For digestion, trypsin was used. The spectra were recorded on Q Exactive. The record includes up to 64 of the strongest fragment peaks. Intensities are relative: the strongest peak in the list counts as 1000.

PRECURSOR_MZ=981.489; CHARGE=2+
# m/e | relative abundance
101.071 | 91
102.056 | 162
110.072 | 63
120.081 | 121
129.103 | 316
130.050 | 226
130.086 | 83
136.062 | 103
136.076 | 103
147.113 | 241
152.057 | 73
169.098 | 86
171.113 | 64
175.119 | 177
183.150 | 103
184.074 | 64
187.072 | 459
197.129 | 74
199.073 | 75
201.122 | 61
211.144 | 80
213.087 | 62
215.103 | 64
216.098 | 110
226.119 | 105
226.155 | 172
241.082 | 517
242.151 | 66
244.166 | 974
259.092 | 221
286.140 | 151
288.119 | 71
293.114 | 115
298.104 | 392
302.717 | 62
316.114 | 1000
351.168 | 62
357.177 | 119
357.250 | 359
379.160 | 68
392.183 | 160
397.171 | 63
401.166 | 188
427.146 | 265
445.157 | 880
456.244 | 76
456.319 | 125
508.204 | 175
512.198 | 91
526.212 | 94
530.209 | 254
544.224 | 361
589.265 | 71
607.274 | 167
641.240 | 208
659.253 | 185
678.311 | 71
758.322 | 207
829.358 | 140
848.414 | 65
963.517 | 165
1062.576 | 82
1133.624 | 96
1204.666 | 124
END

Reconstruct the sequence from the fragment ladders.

The precursor sits at m/z 981.489 with charge 2+, so the neutral mass is 1960.963 Da.

Series: y; read from: C-terminus; start: water plus a proton (19.018):
y1 147.113: +128.095 = K
y2 244.166: +97.053 = P
y3 357.250: +113.084 = L/I
y4 456.319: +99.069 = V
y ion 963.517: +507.198 = unidentified residues
y ion 1062.576: +99.059 = V
y ion 1133.624: +71.048 = A
y ion 1204.666: +71.042 = A
Delta (MH+ - last y): 757.30 = unidentified residues

b ladder, read from the N-terminal end, beginning with a proton (1.007):
b1 130.050: +129.043 = a gap consistent with E
b2 259.092: +129.042 = E
b3 316.114: +57.022 = G
b4 445.157: +129.043 = E
b5 544.224: +99.067 = V
b6 659.253: +115.029 = D
b7 758.322: +99.069 = V
b8 829.358: +71.036 = A

Partial sequence: [129.043 Da]EGEVDVAAV[507.198 Da]VLPK. Leu and Ile weigh the same, so both are written L.

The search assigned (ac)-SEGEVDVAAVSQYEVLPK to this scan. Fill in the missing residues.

129.043 = (ac)-S (calculated 129.043)
507.198 = SQYE (calculated 507.197)
Whole peptide: calculated 1960.963 Da, measured 1960.963.

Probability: 0.99
Fragment assignments: imm Q = 101.07; a1 = 102.06; y1-H2O = 129.10; b1 = 130.05; y1-NH3 = 130.09; imm Y = 136.08; y1 = 147.11; VA internal = 171.11; LP-CO internal = 183.15; EG internal = 187.07; LP internal = 211.14; VD internal = 215.10; SQ internal = 216.10; y2-H2O = 226.16; b2-H2O = 241.08; VAA internal = 242.15; y2 = 244.17; b2 = 259.09; GEV internal = 286.14; a3 = 288.12; YE internal = 293.11; b3-H2O = 298.10; b3 = 316.11; DVAA internal = 357.18; y3 = 357.25; SQY internal = 379.16; YEV internal = 392.18; GEVD internal = 401.17; b4-H2O = 427.15; b4 = 445.16; y4 = 456.32; SQYE internal = 508.20; b5-H2O = 526.21; b5 = 544.22; b6-H2O = 641.24; b6 = 659.25; b7 = 758.32; b8 = 829.36; y8 = 963.52; y9 = 1062.58; y10 = 1133.62; y11 = 1204.67